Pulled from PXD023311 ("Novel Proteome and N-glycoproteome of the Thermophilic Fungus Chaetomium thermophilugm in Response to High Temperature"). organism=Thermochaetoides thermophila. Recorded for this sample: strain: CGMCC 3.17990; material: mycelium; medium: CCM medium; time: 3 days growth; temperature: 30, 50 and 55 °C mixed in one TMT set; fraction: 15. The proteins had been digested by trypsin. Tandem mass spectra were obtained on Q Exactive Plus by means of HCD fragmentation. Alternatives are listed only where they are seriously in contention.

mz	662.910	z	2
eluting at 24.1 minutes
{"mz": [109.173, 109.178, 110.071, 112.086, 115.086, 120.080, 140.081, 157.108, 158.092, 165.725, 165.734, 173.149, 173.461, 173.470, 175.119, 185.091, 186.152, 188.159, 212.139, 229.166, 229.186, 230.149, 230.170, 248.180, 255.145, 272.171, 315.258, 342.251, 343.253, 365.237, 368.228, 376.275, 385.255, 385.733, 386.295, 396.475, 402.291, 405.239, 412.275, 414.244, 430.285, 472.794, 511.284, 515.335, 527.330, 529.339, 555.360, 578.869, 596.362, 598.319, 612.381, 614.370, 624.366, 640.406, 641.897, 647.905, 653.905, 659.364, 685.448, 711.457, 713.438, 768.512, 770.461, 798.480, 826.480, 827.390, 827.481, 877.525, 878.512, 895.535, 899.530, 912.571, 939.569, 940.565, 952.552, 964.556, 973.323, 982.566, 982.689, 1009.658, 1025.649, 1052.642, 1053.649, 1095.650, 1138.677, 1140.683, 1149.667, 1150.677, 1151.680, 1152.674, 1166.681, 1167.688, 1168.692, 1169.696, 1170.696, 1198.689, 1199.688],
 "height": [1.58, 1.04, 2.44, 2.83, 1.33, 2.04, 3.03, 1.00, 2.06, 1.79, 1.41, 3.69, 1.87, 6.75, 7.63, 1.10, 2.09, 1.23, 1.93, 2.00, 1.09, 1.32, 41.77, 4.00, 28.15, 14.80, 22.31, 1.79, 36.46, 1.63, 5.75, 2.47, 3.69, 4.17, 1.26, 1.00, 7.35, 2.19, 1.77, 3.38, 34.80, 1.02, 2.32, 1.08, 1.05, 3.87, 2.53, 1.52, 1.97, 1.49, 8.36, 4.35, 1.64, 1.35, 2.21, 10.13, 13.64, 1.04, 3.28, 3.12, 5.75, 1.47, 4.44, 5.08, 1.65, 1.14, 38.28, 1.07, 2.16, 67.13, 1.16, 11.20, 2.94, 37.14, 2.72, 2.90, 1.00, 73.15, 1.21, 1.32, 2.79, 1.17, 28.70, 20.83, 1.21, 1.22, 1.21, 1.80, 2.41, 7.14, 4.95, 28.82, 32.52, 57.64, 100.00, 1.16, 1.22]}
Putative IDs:
#1 [TMT6plex]-LSPSVGGILPR (confidence 99%)
Mods: a TMT 6/10/11-plex tag on the N-terminus | Molecular formula: C57[13C]4H106N15[15N]O16 | Theoretical neutral mass: 1323.8077 Da
Peak identities:
- imm(R-NH3), 112.086
- y1-H2O, 157.108
- y1-NH3, 158.092
- y1, 175.119
- int(SP), 185.091
- cleaved tag, 230.170
- y2-NH3, 255.145
- y2, 272.171
- a1, 315.258
- b1, 343.253
- y3-NH3, 368.228
- y3, 385.255
- a2, 402.291
- b2-H2O, 412.275
- b2, 430.285
- int(PSVGGI), 511.284
- y5, 555.360
- b4-H2O, 596.362
- y6, 612.381
- b4, 614.370
- precursor-H2O++, 653.905
- a5, 685.448
- y7, 711.457
- b5, 713.438
- b6, 770.461
- y8, 798.480
- b7, 827.481
- y9-H2O, 877.525
- y9-NH3, 878.512
- y9, 895.535
- a8, 912.571
- b8, 940.565
- y10-H2O, 964.556
- y10, 982.566
- a9, 1025.649
- b9, 1053.649